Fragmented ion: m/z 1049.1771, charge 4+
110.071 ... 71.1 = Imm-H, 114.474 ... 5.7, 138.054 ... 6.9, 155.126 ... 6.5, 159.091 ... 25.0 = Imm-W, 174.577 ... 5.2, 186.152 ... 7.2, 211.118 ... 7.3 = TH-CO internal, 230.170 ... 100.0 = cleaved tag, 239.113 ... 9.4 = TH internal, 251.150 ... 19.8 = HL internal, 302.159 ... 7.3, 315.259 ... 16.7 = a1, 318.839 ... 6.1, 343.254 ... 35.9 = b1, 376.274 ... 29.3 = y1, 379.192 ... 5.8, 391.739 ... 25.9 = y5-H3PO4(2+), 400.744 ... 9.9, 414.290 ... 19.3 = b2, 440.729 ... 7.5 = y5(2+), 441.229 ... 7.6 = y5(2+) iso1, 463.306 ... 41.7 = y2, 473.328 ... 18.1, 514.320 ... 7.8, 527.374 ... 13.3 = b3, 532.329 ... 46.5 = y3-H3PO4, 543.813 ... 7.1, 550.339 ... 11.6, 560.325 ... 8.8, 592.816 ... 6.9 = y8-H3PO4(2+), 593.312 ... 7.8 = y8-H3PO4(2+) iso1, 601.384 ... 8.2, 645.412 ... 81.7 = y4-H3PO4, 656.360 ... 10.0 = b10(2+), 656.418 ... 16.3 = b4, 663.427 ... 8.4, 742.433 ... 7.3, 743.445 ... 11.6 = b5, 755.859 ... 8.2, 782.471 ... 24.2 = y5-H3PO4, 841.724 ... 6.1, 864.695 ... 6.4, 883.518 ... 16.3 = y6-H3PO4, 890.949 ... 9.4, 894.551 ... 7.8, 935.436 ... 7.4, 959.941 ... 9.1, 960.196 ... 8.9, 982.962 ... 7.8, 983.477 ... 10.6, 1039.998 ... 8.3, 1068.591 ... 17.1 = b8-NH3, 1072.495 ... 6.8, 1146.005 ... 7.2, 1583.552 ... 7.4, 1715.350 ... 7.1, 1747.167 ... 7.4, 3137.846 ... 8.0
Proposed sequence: [TMT6plex]-IALESEGRPEEQM[Oxidation]ES[Phospho]DNC[Carbamidomethyl]S[Phospho]GGDDDWTHLS[Phospho]SK[TMT6plex] (confidence 0.90)
Elemental formula: C156[13C]8H258N43[15N]2O73P3S2
Error: +1.7 ppm
Explained intensity: 71%
Bond coverage: 9 of 30
Residues the ladder does not order: E6-E10, E11-T26, H27-S29

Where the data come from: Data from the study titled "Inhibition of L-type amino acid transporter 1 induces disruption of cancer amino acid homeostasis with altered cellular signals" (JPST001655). Species sampled: Homo sapiens. Sample conditions: material: biliary tract cancer cells; strain: KKU-100; time: 15 min; extract: Fe(III)-IMAC phosphopeptide enrichment. Digestion protease: trypsin. The instrument in this experiment was Q Exactive.